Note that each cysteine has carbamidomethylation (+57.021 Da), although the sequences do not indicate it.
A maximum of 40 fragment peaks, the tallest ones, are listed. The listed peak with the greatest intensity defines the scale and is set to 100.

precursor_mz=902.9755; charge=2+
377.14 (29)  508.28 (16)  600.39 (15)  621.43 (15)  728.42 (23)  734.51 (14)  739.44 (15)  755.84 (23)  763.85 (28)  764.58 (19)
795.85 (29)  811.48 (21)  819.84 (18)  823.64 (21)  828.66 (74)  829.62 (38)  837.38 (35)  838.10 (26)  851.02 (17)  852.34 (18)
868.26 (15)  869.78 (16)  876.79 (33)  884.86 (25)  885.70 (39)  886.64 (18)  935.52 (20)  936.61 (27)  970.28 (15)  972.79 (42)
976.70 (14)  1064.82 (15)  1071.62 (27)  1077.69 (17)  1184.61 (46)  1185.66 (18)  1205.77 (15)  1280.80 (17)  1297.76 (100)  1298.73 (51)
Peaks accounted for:
508.28,y4
600.39,b5
621.43,y5
728.42,b6
734.51,y6
795.85,y13++
811.48,b7-H2O
837.38,b14++
976.70,y8
1071.62,b9
1077.69,y9
1184.61,b10
1185.66,b10 13C
1205.77,y10
1280.80,b11-NH3
1297.76,b11
1298.73,b11 13C
Possible peptides:
  TIKEQQTNQLINDFL, 99%
Calculated monoisotopic mass: 1803.9367 Da | Error: -0.1 ppm | Share of listed intensity explained: 44% | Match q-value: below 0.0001 | Protein: Probable tRNA sulfurtransferase (thiI, A6QHP9) | Organism: Staphylococcus aureus | Measured neutral mass: 1803.936 Da

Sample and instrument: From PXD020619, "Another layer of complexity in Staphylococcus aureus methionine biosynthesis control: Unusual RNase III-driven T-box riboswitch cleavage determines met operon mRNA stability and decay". The sample under study is from Staphylococcus aureus subsp. aureus str. Newman. The sample: strain: Newman; material: cells; medium: chemically defined medium without methionine; treatment: methionine addition after methionine deprivation; dose: 10 mM methionine; time: 240 min after methionine addition; method: Orbitrap Elite, label-free. Digestion: trypsin. MS2 fragmentation method: CID. Fragment masses are of low resolution, good to about 0.5 m/z.